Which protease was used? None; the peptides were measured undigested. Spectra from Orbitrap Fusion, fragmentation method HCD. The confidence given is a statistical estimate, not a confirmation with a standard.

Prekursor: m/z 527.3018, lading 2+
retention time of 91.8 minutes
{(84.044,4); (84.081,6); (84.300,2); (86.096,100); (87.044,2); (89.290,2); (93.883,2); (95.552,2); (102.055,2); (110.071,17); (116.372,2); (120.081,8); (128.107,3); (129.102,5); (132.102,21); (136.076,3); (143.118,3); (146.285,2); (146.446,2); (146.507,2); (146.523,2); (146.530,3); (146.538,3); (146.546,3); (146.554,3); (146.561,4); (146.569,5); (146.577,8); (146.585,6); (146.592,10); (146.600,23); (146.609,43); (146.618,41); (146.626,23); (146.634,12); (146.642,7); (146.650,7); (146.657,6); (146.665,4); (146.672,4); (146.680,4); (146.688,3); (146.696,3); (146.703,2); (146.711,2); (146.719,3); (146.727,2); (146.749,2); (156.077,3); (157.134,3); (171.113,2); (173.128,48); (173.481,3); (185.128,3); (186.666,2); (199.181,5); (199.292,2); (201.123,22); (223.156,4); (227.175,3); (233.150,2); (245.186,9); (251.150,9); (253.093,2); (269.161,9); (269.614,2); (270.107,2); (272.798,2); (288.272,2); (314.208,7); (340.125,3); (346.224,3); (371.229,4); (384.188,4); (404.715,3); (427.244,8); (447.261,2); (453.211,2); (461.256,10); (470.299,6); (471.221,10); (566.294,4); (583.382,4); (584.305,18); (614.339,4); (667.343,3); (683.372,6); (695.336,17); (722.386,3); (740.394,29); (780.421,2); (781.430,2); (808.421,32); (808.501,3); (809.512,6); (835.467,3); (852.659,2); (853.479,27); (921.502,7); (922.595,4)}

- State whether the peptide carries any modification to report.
  No modifications to list.

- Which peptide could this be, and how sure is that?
  - SLLGVLSDHL (almost certain)

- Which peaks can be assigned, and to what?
  86.10 = L/I immonium; 110.07 = H immonium; 132.10 = y1; 143.12 = LG-CO internal; 171.11 = LG internal; 173.13 = a2; 199.18 = LL-CO internal; 201.12 = b2; 227.18 = LL internal; 251.15 = y2-H2O; 253.09 = DH internal; 269.16 = y2; 314.21 = b3; 340.13 = SDH internal; 371.23 = b4; 384.19 = y3; 427.24 = y8²⁺; 453.21 = y4-H2O; 470.30 = b5; 471.22 = y4; 566.29 = y5-H2O; 583.38 = b6; 584.31 = y5; 683.37 = y6; 722.39 = y7-H2O; 740.39 = y7; 835.47 = y8-H2O; 853.48 = y8

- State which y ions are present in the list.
  y1, y2, y3, y4, y5, y6, y7 and y8.

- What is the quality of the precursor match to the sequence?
  The calculated m/z equals 527.3006; accordingly, the error equals +2.3 ppm.